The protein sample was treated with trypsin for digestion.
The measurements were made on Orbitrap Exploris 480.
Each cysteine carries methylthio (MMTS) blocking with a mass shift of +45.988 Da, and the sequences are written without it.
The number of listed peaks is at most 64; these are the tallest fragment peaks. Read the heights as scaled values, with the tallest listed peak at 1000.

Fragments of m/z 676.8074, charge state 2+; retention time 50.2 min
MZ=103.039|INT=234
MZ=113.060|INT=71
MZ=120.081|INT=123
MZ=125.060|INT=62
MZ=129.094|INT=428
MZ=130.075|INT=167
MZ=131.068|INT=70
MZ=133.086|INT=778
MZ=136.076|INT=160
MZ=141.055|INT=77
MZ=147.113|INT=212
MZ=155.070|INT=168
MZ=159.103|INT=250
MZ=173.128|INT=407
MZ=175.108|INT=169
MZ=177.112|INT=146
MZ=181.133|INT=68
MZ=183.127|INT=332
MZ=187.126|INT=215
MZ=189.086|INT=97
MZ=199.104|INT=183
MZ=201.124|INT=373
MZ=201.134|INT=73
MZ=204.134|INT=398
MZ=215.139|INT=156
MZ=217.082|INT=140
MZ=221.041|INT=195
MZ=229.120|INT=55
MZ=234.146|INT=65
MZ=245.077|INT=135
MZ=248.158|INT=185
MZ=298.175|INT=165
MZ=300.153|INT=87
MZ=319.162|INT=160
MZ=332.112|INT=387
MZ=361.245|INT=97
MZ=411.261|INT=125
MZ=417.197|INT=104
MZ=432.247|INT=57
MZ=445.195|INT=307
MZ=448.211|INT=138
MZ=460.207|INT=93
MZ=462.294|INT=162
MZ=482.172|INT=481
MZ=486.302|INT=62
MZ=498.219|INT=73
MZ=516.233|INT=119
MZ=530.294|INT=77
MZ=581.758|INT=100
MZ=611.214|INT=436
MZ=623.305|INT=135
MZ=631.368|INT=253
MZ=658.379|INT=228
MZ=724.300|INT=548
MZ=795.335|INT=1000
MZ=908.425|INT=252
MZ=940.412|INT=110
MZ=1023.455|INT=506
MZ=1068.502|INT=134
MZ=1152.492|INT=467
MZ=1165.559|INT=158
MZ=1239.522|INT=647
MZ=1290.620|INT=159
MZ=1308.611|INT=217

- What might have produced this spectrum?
  ISEDIALECEGK (0.99)

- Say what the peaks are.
  y(7) (795.335), y(11) (1239.522), y(6) (724.300), y(9) (1023.455), y(4) (482.172), y(10) (1152.492), y(5) (611.214), a(2) (173.128), y(2) (204.134), internal SED (332.112), b(2) (201.124), b(4) (445.195), y(8) (908.425), y(1) (147.113), internal SE (217.082), internal ED (245.077), a(4) (417.197), internal SE-CO (189.086), internal DI (229.120)

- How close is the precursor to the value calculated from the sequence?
  m/z (calc) = 676.8073; error = +0.2 ppm.

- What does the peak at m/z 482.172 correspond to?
  For m/z 482.172, the assignment is y(4): the last 4 residues (CEGK), charge 1+.

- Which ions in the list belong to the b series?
  b2 and b4.

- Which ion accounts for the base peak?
  m/z 795.335 = y(7); the last 7 residues (ALECEGK), charge 1+.